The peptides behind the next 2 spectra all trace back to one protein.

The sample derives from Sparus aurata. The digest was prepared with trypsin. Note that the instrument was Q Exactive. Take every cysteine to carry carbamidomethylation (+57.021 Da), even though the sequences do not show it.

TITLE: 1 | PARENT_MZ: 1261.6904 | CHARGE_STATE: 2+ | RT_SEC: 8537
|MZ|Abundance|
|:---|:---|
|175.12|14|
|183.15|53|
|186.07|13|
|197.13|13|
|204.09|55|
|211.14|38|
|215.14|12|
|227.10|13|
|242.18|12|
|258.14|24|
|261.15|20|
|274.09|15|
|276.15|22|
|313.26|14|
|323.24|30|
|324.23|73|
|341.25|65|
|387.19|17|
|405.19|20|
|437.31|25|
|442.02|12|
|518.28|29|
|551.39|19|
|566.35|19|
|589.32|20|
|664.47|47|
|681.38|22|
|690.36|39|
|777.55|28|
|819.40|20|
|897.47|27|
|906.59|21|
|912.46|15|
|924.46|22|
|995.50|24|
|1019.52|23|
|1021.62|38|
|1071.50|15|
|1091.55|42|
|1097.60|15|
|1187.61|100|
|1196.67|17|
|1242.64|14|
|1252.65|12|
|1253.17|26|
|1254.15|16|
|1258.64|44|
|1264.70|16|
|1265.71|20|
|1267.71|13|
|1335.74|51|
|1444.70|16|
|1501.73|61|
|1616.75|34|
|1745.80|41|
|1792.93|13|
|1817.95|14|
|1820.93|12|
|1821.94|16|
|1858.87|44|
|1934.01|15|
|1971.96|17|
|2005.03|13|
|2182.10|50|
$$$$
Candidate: KLVPLLLEDGGEAPASLETALEEK
Probability: 0.90
Alternatives: none in contention
Fragment assignments:
PL-CO internal: 183.15
VP internal: 197.13
PL internal: 211.14
b2: 242.18
y2-H2O: 258.14
y2: 276.15
a3: 313.26
b3-H2O: 323.24
b3-NH3: 324.23
b3: 341.25
y3-H2O: 387.19
y3: 405.19
PLLL internal: 437.31
y4: 518.28
b5: 551.39
PLLLE internal: 566.35
y5: 589.32
b6: 664.47
PLLLED internal: 681.38
y6: 690.36
b7: 777.55
y7: 819.40
b8: 906.59
y9: 1019.52
b9: 1021.62
y21^2+: 1091.55
y11: 1187.61
precursor-NH3^2+: 1253.17
y12: 1258.64
b12: 1264.70
b12 iso1: 1265.71
b13: 1335.74
y14: 1444.70
y15: 1501.73
y16: 1616.75
y17: 1745.80
y18: 1858.87
y19: 1971.96
y21: 2182.10
Looks chimeric with: RLPALTNPYAVAMTSYALAQENK [z=2] - y2 261.15, b10 1097.60, b11 1196.67, b12 1267.71, b17 1820.93, b18 1934.01

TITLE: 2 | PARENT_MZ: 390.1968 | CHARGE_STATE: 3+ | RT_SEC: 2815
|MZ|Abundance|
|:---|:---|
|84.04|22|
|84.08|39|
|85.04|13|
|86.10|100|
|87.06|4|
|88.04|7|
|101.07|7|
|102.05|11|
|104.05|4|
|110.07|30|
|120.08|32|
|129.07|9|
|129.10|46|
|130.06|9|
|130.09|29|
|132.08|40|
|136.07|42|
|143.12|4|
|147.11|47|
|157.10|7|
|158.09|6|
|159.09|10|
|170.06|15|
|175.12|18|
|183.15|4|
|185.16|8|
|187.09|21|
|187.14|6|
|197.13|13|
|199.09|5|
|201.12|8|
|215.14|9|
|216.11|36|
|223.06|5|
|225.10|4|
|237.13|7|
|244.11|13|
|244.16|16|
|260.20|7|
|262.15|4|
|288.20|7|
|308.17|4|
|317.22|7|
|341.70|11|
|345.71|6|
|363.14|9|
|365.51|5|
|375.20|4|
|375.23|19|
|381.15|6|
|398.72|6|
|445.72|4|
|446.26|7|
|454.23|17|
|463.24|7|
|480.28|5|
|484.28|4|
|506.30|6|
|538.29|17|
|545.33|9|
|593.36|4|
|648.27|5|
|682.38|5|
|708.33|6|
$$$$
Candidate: GWENHVEGLK
Probability: 0.99
Alternatives: none in contention
Fragment assignments:
imm E-H2O: 84.04
imm K-NH3: 84.08
imm L/I: 86.10
imm N: 87.06
imm E: 102.05
imm H: 110.07
y1-H2O: 129.10
y1-NH3: 130.09
y1: 147.11
imm W: 159.09
a2: 216.11
b2: 244.11
y2: 260.20
y3: 317.22
y6^2+: 341.70
ENH-H2O internal: 363.14
ENH internal: 381.15
y7^2+: 398.72
y4: 446.26
y8-H2O^2+: 454.23
y8^2+: 463.24
y5: 545.33
y6: 682.38

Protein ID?
Cytoplasmic dynein 1 heavy chain 1 (DYNC1H1, A0A671V6I0).